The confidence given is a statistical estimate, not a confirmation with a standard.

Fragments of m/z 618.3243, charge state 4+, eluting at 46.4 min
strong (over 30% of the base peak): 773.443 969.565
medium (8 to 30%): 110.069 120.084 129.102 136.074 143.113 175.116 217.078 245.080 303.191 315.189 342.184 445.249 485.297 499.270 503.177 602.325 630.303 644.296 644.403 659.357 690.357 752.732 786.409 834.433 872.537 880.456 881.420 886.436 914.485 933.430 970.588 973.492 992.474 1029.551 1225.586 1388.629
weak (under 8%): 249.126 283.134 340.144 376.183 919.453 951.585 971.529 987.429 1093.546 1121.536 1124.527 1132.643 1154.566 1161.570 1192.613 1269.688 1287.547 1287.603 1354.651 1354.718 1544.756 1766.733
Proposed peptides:
- LTDEEALKVSDHYPVEVELKR	90%
Chemical formula: C109H176N28O37
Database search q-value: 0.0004
Order taken from the database: D3-D11, V17-K20
Identified fragments:
110.069: imm(H)
136.074: imm(Y)
175.116: y1
485.297: y8++
644.403: y5
752.732: y19+++
773.443: y6
786.409: y20+++
872.537: y7
969.565: y8
1132.643: y9
1269.688: y10

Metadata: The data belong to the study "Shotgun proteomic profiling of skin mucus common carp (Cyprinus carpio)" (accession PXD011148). The sample material stems from Cyprinus carpio. The study examines how common carp skin mucus proteins change after exposure to the ciliate parasite Ichthyophthirius multifiliis. Fish were exposed by cohabitation with naturally infected gourami, and their skin mucus was sampled at 1 and 9 days post-exposure, alongside non-exposed controls (3 fish per group). enzyme=trypsin. Instrument of acquisition: TripleTOF 5600.